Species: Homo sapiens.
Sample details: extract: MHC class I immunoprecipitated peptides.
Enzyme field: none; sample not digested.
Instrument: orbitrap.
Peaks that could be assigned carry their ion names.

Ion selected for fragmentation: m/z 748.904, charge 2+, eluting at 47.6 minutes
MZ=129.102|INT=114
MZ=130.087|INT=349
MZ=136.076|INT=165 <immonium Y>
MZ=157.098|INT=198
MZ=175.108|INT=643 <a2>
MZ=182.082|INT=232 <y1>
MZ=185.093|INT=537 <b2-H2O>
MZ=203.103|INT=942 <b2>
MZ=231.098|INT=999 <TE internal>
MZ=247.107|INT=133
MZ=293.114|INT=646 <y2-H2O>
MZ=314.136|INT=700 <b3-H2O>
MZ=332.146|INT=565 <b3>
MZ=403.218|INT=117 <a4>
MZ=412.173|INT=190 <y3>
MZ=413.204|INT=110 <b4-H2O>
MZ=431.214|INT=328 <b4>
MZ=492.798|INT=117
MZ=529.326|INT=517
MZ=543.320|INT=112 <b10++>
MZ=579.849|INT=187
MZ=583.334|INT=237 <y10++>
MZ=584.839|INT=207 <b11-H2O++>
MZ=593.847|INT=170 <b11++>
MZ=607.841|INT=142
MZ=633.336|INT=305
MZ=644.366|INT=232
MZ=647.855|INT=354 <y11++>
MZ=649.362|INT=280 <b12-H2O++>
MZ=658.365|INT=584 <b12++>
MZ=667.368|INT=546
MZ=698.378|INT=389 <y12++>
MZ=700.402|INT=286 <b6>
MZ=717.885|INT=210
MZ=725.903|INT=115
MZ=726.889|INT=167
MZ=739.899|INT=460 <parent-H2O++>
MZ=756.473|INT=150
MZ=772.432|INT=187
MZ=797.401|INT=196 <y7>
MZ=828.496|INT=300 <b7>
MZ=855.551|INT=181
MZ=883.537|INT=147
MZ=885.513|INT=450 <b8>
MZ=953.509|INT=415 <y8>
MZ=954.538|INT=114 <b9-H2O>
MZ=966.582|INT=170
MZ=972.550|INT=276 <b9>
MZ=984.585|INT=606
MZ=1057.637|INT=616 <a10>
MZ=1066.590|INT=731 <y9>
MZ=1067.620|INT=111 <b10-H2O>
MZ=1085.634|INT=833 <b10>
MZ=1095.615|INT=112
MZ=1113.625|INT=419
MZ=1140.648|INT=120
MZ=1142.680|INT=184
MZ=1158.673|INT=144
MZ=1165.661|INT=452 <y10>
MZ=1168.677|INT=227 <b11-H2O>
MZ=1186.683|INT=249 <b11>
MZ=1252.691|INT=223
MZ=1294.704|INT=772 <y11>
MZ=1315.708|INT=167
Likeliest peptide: TTEVIRKGSITEY
Chance of being right: 0.99
Mods: none; Calculated monoisotopic mass: 1495.7882 Da; Explained intensity: 71%; From protein: BCL2/adenovirus E1B 19 kDa protein-interacting protein 2 (BNIP2, Q12982); Observed mass: 1495.793 Da; Order taken from the database: none